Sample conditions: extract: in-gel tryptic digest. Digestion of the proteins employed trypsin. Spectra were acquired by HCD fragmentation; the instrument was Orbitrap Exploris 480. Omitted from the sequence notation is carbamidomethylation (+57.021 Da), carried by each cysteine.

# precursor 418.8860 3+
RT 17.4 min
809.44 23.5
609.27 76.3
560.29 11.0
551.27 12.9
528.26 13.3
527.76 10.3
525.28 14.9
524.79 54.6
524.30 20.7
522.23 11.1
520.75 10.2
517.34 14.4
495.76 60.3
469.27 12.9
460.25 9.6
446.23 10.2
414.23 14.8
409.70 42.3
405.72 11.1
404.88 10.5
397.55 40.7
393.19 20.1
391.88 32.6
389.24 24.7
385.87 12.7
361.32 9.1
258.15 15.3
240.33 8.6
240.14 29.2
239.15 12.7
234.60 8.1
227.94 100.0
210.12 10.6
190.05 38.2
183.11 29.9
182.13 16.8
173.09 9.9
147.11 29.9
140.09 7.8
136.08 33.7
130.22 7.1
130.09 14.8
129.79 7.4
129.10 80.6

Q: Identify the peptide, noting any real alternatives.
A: (+42.01)-M(+15.99)QKYEKLEK 99%

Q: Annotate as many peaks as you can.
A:
129.10 y1-H2O
130.09 y1-NH3
136.08 Y immonium
147.11 y1
190.05 b1
258.15 y2-H2O
389.24 y3
469.27 y7^2
517.34 y4
524.30 y8-H2O^2
524.79 y8-NH3^2
609.27 b4
809.44 y6

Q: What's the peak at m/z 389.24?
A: Assignment for m/z 389.24: y3, i.e. the last 3 residues (LEK), charge 1+.